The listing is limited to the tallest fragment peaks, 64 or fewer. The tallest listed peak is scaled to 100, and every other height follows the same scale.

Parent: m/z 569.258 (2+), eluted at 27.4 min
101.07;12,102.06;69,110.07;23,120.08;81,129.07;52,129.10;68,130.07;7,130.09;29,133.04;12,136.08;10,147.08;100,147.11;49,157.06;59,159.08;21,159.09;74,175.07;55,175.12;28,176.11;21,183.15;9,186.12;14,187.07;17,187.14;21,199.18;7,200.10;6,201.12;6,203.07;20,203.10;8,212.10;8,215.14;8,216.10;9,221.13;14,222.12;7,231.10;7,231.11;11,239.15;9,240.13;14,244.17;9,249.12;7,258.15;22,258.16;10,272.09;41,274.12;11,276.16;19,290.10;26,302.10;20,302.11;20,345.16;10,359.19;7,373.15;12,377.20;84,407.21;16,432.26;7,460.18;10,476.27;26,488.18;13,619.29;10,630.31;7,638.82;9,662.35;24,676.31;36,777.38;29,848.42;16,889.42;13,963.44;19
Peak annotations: y1 147.11, y2 276.16, y3 377.20, y4 476.27, y5 662.35, y6 777.38, y7 848.42, y8 963.44, b2 175.07, b3 290.10, y1-H2O 129.10, y1-NH3 130.09, y2-H2O 258.15, y3-H2O 359.19, b2-H2O 157.06, b3-H2O 272.09, a2 147.08, internal-DA-CO 159.08, internal-DA 187.07, internal-VT 201.12, internal-SD 203.07, internal-TE-CO 203.10, internal-TE 231.10, internal-DW-CO 274.12, internal-DAD 302.10, internal-DW 302.11, internal-ADW 373.15, internal-DADW 488.18, Imm-E 102.06, Imm-W 159.09
Sequence: SSDADWVTEK 99%
Intensity explained: 65%
Bonds covered: 8 of 9
From protein: Complement factor B (CFB, A0A3Q2IDD2)
Residues: 329-338
Protein's organism: Equus caballus
Observed mass: 1136.501 Da
Residues whose order the peaks leave open: none
Apparently also in the isolation window: FTNVGPDTMR [z=2] - y1 175.12, b2 249.12, y3 407.21, y5 619.29, y6 676.31, y8 889.42

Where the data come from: Material from Equus caballus was analysed. The sample: material: synovial fluid; extract: native (no depletion). The peptides result from digestion with trypsin. Which instrument? Q Exactive.